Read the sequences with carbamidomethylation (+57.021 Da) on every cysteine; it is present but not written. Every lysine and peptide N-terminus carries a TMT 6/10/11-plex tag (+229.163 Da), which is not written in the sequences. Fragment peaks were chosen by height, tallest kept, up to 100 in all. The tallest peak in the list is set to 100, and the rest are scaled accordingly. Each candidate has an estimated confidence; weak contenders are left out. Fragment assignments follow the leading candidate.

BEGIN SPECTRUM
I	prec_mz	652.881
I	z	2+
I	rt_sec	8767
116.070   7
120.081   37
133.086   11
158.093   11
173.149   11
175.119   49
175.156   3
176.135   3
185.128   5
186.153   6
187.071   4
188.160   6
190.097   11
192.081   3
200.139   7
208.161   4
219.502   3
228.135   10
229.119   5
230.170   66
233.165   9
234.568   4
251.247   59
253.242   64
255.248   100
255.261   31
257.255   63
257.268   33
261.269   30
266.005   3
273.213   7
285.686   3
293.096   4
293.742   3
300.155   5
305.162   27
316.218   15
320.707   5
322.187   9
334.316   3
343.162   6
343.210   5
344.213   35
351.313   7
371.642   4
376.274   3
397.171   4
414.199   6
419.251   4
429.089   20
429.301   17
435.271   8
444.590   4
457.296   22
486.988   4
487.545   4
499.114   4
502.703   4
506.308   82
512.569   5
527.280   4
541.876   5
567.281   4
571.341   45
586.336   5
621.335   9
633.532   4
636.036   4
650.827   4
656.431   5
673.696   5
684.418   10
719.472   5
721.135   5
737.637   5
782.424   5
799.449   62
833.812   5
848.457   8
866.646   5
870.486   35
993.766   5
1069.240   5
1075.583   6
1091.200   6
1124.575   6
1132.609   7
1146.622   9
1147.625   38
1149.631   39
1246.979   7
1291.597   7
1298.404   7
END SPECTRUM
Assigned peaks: y1 +R at 175.119, y2 +F at 322.187, y3 +L at 435.271, y4 +A at 506.308, y5 +D at 621.335, y7 +NI at 848.457, b1 +N at 344.213, b2 +I at 457.296, b3 +N at 571.341, b4 +I at 684.418, b5 +D at 799.449, b6 +A at 870.486, y1-17 at 158.093, y2-17 at 305.162, b5-17 at 782.424, a1 at 316.218, a2 at 429.301, a4 at 656.431, int(IDA) at 300.155, int(NID) at 343.162, int(NIDA) at 414.199, immonium F at 120.081, whole tag at 230.170
Rank 1: NINIDALFR
Reliability: 99%
PTMs: only the fixed ones
Chemical formula: C56[13C]4H98N15[15N]O16
Bonds covered: 8 of 8
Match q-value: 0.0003
Protein match: Testis enhanced gene transcript (BAX inhibitor 1) (A0A3Q2E323)
Organism: Cyprinodon variegatus
Precursor neutral mass: 1303.747 Da
Residues the ladder does not order: none

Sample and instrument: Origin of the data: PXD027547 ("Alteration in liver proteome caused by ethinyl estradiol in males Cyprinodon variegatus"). The origin of the sample is Cyprinodon variegatus. Protease: trypsin. Which instrument? LTQ Orbitrap Elite.